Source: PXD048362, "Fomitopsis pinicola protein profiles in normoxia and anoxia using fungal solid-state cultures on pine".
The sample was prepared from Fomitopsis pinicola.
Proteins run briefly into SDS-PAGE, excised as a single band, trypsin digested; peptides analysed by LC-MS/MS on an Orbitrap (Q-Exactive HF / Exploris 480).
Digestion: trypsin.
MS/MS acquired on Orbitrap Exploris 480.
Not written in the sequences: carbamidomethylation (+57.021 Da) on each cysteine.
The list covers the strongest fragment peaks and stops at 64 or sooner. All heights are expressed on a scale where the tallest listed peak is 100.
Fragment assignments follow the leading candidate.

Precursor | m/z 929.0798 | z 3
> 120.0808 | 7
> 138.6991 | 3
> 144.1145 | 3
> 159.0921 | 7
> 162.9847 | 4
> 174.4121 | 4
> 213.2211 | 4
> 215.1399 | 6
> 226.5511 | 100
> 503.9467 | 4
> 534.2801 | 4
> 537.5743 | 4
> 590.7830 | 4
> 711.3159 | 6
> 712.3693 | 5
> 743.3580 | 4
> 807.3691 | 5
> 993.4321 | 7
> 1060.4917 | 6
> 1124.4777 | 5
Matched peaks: W immonium = 159.0921, y8 = 993.4321, y9-CH4SO = 1060.4917, b6-H2O = 711.3159, a2 = 215.1399, y9 = 1124.4777, y7 = 807.3691
ID: ELGENWSDKPNDYLMWVM[+15.9949]DEAAR
Est. probability: 60%
Competing matches: another sequence or form [40%]